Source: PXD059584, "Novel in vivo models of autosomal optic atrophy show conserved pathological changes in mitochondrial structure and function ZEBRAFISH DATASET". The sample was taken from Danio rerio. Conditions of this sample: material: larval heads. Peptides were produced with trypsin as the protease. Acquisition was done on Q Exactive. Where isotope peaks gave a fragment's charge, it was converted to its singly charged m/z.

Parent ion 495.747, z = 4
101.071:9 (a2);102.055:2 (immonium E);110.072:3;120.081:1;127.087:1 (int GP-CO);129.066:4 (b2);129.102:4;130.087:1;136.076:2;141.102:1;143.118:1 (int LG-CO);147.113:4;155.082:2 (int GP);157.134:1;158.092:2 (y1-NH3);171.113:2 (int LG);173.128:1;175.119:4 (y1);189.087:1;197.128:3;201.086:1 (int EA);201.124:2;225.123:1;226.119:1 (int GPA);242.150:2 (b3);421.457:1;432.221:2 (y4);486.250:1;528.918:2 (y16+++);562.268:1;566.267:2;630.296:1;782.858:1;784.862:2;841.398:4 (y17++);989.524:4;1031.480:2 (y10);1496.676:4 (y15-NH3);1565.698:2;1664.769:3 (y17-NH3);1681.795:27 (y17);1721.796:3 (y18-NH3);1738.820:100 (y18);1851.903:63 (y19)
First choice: GALGPAGPRGDRGEAGEAGER
Est. probability: 90%
PTMs: none
Chemical formula: C79H130N30O30
Calculated monoisotopic mass: 1978.9569 Da
Bonds covered: 7 of 20
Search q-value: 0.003
From protein: Collagen, type I, alpha 1b precursor (col1a1b, Q6PEI9)
Protein positions: 1072-1092
Measured neutral mass: 1978.959 Da